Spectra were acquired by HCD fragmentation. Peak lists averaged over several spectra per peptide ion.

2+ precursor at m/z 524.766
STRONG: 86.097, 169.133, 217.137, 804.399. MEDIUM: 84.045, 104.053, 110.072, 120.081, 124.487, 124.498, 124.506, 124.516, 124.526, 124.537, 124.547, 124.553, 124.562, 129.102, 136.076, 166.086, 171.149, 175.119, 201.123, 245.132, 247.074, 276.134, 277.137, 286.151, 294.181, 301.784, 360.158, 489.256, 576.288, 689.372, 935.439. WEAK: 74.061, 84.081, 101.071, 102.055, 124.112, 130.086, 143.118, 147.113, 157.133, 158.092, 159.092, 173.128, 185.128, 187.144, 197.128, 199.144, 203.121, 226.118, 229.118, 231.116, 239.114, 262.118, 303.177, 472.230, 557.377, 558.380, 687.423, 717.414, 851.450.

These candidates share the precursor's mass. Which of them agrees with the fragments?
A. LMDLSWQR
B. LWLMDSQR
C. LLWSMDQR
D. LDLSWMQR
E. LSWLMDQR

Option A, LMDLSWQR.

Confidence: secure, 99%
Interpreted peaks: 84.045 [immonium Q-NH3] | 86.097 [immonium L/I] | 101.071 [immonium Q] | 104.053 [immonium M] | 158.092 [y1-NH3] | 159.092 [immonium W] | 173.128 [internal LS-CO] | 175.119 [y1] | 201.123 [internal LS] | 217.137 [a2] | 229.118 [internal DL] | 245.132 [b2] | 247.074 [internal MD] | 286.151 [y2-NH3] | 303.177 [y2] | 360.158 [b3] | 472.230 [y3-NH3] | 489.256 [y3] | 576.288 [y4] | 689.372 [y5] | 804.399 [y6] | 935.439 [y7]